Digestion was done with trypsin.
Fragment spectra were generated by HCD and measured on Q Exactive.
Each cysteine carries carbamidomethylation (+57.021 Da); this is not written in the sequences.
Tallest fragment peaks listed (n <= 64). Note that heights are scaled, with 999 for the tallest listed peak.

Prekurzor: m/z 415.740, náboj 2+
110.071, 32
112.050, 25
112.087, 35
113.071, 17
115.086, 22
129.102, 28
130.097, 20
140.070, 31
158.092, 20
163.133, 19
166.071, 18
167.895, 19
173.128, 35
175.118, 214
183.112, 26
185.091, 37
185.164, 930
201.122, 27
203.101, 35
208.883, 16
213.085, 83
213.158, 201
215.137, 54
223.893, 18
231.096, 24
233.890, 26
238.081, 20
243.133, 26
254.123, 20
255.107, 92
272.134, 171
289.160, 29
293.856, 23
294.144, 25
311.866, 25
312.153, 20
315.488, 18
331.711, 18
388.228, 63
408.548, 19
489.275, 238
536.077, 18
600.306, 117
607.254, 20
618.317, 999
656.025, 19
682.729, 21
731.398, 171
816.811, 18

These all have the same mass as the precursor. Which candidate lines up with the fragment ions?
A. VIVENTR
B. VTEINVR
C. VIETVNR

Choice C, VIETVNR. In terms of matched b and y ions, the counts are 4 for A, 4 for B and 7 for C.

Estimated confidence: very strong
Identified fragments:
- Imm-R-17, 112.087
- y1-17, 158.092
- TV-28 internal, 173.128
- y1, 175.118
- TV-18 internal, 183.112
- a2, 185.164
- TV internal, 201.122
- ET-28 internal, 203.101
- ET-18 internal, 213.085
- b2, 213.158
- IE-28 internal, 215.137
- ET internal, 231.096
- IE internal, 243.133
- y2-17, 272.134
- y2, 289.160
- y3, 388.228
- y4, 489.275
- y5-18, 600.306
- y5, 618.317
- y6, 731.398